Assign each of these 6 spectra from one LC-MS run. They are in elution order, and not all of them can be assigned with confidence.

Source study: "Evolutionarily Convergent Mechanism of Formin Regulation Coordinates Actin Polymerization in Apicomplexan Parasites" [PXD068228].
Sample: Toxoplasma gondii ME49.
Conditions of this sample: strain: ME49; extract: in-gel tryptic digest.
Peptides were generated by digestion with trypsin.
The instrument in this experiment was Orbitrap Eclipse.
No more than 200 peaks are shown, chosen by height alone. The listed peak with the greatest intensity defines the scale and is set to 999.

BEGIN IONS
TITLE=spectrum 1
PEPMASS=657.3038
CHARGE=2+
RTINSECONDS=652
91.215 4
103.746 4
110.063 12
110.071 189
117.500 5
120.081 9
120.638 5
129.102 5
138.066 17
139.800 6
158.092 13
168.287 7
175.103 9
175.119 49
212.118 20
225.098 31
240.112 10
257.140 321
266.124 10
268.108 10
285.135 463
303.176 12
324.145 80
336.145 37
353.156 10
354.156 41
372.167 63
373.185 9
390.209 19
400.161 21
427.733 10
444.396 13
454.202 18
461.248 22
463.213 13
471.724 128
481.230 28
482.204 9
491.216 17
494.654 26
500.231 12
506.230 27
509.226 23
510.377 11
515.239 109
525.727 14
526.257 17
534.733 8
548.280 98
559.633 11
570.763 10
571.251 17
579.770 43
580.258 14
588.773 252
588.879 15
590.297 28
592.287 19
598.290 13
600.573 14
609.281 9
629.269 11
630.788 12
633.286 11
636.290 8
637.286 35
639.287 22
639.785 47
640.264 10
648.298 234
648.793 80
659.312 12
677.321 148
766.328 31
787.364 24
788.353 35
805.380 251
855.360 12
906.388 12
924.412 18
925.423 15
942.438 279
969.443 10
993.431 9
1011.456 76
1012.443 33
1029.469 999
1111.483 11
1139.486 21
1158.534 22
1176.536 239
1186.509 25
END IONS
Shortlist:
- HFSHQESASGAR: 99%
Cleavages seen: 11 of 11
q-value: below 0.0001
Protein: Transmembrane protein (TGME49_311230, A0A125YPQ0)
Species: Toxoplasma gondii
Fragment annotation:
110.071 → Imm-H
120.081 → Imm-F
158.092 → y_1-NH3
175.119 → y_1
225.098 → internal SH
257.140 → a_2
266.124 → internal HQ
285.135 → b_2
303.176 → y_3
353.156 → internal SHQ
354.156 → b_3-H2O
372.167 → b_3
373.185 → y_4-NH3
390.209 → y_4
461.248 → y_5
463.213 → y_9-NH3++
471.724 → y_9++
481.230 → a_4
491.216 → b_4-H2O
506.230 → y_10-H2O++
509.226 → b_4
515.239 → y_10++
525.727 → b_10-H2O++
534.733 → b_10++
548.280 → y_6
579.770 → y_11-H2O++
580.258 → y_11-NH3++
588.773 → y_11++
637.286 → b_5
648.298 → parent-H2O++
659.312 → y_7-H2O
677.321 → y_7
766.328 → b_6
787.364 → y_8-H2O
788.353 → y_8-NH3
805.380 → y_8
906.388 → b_8-H2O
942.438 → y_9
1011.456 → y_10-H2O
1012.443 → y_10-NH3
1029.469 → y_10
1139.486 → b_11
1158.534 → y_11-H2O
1176.536 → y_11

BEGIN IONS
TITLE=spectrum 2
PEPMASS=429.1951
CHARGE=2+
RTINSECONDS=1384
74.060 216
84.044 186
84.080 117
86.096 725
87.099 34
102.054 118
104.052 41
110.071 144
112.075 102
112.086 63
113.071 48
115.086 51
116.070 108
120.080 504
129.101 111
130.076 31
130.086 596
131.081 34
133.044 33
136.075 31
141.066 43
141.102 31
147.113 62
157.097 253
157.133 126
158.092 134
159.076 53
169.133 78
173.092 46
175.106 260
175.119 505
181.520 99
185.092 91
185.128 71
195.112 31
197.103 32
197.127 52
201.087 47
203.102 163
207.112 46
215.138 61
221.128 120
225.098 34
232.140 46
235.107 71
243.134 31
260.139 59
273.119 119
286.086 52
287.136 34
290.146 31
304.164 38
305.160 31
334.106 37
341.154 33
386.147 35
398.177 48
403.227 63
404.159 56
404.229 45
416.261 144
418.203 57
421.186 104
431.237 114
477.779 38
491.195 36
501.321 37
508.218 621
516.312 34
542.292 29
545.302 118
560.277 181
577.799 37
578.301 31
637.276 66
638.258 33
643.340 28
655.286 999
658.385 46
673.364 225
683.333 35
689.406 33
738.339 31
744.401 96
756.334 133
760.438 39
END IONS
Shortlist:
- TTFSMDR: 99%
Cleavages seen: 6 of 6
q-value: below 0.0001
Protein: IMC-associated protein 1 (TGME49_283510, S8F567)
Species: Toxoplasma gondii
Fragment annotation:
74.060 → a_1
104.052 → Imm-M
112.086 → Imm-R-NH3
120.080 → Imm-F
158.092 → y_1-NH3
175.106 → a_2
175.119 → y_1
185.092 → b_2-H2O
203.102 → b_2
207.112 → internal FS-CO
235.107 → internal FS
273.119 → y_2-NH3
290.146 → y_2
334.106 → internal SMD
404.159 → y_3-NH3
421.186 → y_3
491.195 → y_4-NH3
508.218 → y_4
637.276 → y_5-H2O
638.258 → y_5-NH3
655.286 → y_5
756.334 → y_6

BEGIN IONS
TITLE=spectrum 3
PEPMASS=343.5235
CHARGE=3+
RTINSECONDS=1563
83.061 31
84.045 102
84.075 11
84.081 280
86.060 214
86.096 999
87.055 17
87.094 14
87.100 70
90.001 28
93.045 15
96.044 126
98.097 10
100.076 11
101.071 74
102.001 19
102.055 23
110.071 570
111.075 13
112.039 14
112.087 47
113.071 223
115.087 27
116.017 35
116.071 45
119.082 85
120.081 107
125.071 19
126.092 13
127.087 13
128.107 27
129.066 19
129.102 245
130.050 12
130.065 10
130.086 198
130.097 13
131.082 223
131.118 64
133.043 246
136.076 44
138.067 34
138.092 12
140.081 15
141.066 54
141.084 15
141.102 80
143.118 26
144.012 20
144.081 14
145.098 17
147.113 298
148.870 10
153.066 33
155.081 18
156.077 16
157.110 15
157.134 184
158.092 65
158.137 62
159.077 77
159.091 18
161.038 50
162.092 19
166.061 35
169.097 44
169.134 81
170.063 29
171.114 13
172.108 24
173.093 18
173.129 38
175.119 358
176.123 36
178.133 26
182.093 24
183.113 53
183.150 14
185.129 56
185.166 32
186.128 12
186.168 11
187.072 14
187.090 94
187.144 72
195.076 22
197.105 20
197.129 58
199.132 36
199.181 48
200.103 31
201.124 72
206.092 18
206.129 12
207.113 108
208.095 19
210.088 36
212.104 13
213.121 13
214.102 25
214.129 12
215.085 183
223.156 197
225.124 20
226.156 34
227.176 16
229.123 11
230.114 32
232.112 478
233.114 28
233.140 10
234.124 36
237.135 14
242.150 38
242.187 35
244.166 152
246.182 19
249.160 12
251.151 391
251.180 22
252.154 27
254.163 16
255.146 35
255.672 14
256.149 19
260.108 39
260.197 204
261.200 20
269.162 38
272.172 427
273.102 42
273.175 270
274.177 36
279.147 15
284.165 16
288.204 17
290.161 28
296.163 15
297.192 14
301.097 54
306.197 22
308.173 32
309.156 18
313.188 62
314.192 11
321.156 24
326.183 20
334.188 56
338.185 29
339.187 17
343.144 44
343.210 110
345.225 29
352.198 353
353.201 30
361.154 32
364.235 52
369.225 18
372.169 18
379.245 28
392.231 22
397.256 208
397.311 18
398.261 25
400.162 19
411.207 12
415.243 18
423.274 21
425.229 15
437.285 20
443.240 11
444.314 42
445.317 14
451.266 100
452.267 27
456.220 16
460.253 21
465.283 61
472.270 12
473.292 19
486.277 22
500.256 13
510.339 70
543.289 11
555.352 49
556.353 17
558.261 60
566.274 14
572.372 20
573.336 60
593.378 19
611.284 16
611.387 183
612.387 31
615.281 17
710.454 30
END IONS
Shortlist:
- GTC[Carbamidomethyl]VTLHLK: 99%
Cleavages seen: 7 of 8
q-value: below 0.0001
Protein: Heat shock protein 90, putative (TGME49_244560, A0A125YHZ8)
Species: Toxoplasma gondii
Fragment annotation:
84.081 → Imm-K-NH3
86.096 → Imm-L/I
87.100 → Imm-L/I isotope
110.071 → Imm-H
111.075 → Imm-H isotope
129.102 → y_1-H2O
130.086 → y_1-NH3
131.082 → a_2
133.043 → Imm-C(cam)
141.066 → b_2-H2O
147.113 → y_1
159.077 → b_2
199.132 → y_3++
242.187 → y_2-H2O
255.672 → y_4++
260.197 → y_2
261.200 → y_2 isotope
297.192 → y_5-H2O++
301.097 → b_3-H2O
306.197 → y_5++
334.188 → internal TLH-H2O
343.144 → internal TC[Carbamidomethyl]V-H2O
352.198 → internal TLH
353.201 → internal TLH isotope
361.154 → internal TC[Carbamidomethyl]V
364.235 → internal LHL
379.245 → y_3-H2O
397.256 → y_3
398.261 → y_3 isotope
400.162 → b_4-H2O
451.266 → internal VTLH
452.267 → internal VTLH isotope
465.283 → internal TLHL
510.339 → y_4
593.378 → y_5-H2O
611.387 → y_5
612.387 → y_5 isotope
710.454 → y_6

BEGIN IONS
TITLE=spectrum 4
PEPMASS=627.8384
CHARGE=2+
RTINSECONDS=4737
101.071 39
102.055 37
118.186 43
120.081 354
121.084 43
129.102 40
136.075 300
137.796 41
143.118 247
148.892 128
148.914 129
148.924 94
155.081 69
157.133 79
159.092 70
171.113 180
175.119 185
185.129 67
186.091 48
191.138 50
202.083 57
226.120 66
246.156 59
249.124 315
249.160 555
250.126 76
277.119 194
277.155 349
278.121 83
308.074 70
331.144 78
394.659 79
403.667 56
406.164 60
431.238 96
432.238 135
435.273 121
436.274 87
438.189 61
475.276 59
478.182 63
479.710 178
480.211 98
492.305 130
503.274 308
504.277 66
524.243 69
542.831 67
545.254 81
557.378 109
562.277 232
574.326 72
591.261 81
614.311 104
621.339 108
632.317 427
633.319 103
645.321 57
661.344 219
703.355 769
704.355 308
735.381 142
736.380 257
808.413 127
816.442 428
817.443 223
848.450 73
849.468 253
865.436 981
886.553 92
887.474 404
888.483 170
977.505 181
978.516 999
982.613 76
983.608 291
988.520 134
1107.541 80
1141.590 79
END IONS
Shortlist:
- LYIGFVMQQR: 99%
Cleavages seen: 8 of 9
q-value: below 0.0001
Protein: Domain K-type RNA binding proteins family protein (TGME49_235930, A0A125YQ54)
Species: Toxoplasma gondii
Fragment annotation:
101.071 → Imm-Q
120.081 → Imm-F
121.084 → Imm-F isotope
136.075 → Imm-Y
175.119 → y_1
249.160 → a_2
277.155 → b_2
431.238 → y_3
545.254 → y_4-NH3
562.277 → y_4
661.344 → y_5
808.413 → y_6
865.436 → y_7
978.516 → y_8
1141.590 → y_9

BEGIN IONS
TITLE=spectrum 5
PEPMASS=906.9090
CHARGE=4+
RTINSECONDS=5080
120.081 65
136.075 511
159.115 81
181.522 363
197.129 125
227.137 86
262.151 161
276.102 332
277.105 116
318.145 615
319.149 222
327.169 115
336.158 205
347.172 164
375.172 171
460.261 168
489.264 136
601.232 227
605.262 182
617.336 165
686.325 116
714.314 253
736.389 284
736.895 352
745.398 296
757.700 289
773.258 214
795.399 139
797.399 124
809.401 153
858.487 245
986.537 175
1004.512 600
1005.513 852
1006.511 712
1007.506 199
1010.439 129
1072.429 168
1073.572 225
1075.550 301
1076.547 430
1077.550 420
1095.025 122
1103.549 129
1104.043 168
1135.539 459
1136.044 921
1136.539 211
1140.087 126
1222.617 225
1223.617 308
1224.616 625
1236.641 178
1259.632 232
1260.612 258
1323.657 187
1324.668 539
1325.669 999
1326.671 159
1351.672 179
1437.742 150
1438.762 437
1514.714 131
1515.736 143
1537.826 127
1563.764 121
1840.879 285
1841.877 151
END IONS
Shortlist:
- M[Oxidation]GSM[Oxidation]GNYVAQPEGGMEIPTQYDYSQLQQQVSR: 65%
- MGSM[Oxidation]GNYVAQPEGGM[Oxidation]EIPTQYDYSQLQQQVSR: 25%
Too few site-determining ions to place the modification firmly.
Protein: Multi-pass transmembrane protein (TGME49_219270, A0A125YRY4)
Species: Toxoplasma gondii
Fragment annotation (top candidate):
136.075 → Imm-Y
262.151 → y_2
327.169 → internal PTQ
601.232 → internal PEGGME
617.336 → y_5
745.398 → y_6
773.258 → b_7
858.487 → y_7
986.537 → y_8
1073.572 → y_9
1136.044 → y_19++
1136.539 → y_19++ isotope
1236.641 → y_10
1351.672 → y_11
1514.714 → y_12
1840.879 → y_15
1841.877 → y_15 isotope
Likely also present: AGM[Oxidation]VLTFAPVGLTTEC[Carbamidomethyl]K, charge 2, m/z 905.96; its peaks: b_3 276.102, b_4 375.172, y_9 1004.512, y_10 1075.550, y_11 1222.617, y_12 1323.657

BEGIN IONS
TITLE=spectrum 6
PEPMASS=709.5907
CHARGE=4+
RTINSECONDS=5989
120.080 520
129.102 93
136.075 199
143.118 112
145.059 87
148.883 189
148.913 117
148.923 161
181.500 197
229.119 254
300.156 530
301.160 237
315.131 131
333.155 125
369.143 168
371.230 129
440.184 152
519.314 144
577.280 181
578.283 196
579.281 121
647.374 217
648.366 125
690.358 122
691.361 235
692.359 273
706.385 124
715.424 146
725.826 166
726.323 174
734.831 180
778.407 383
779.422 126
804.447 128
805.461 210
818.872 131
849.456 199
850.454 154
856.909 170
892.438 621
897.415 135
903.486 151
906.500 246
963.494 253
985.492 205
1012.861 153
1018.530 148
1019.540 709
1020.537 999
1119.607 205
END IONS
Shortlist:
- QDAAAAAEAADHFAQVSAFNAMQSALTK: 90%
Cleavages seen: 7 of 27
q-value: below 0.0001
Protein: Rhoptry neck protein RON5 (RON5, S8ERS3)
Species: Toxoplasma gondii
Fragment annotation:
120.080 → Imm-F
129.102 → y_1-H2O
315.131 → b_3
333.155 → internal AFN
369.143 → b_4-NH3
519.314 → y_5
647.374 → y_6
725.826 → b_15-H2O++
726.323 → b_15-H2O++ isotope
734.831 → b_15++
778.407 → y_7
818.872 → b_17-H2O++
849.456 → y_8
850.454 → y_8 isotope
963.494 → y_9